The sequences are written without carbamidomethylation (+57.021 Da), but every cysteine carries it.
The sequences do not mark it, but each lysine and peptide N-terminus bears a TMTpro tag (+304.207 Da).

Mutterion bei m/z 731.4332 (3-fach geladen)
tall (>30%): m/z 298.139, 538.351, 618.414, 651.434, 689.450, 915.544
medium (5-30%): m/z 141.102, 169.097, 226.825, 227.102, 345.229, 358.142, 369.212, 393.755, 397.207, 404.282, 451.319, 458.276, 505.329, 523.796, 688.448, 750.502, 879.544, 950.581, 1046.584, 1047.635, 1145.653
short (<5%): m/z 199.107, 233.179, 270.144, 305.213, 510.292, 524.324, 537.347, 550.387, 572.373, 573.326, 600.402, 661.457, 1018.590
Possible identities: {"VTLAPEMVPAEVISK": 0.99}
Formula: C87[13C]14H172N18[15N]4O28S
Calculated mass: 2191.2783 Da
Error: -0.3 ppm
Matched intensity: 89%
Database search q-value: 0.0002
Order taken from the database: P5-E6
Peaks accounted for: int. AP-CO at 141.102 | int. AP at 169.097 | int. PE-CO at 199.107 | int. PE at 227.102 | int. APE at 298.139 | tag ion at 305.213 | int. PEM at 358.142 | int. VPAE at 397.207 | b(1) at 404.282 | y(1) at 451.319 | b(2) at 505.329 | int. PAEVI at 510.292 | y(7) 2+ at 524.324 | y(2) at 538.351 | b(3)-H2O at 600.402 | b(3) at 618.414 | y(3) at 651.434 | a(4) at 661.457 | b(4) at 689.450 | y(4) at 750.502 | y(5) at 879.544 | b(6) at 915.544 | y(6) at 950.581 | a(7) at 1018.590 | b(7) at 1046.584 | y(7) at 1047.635 | b(8) at 1145.653

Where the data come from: Enzyme used for proteolysis: trypsin. Analysis was carried out on Orbitrap Fusion Lumos.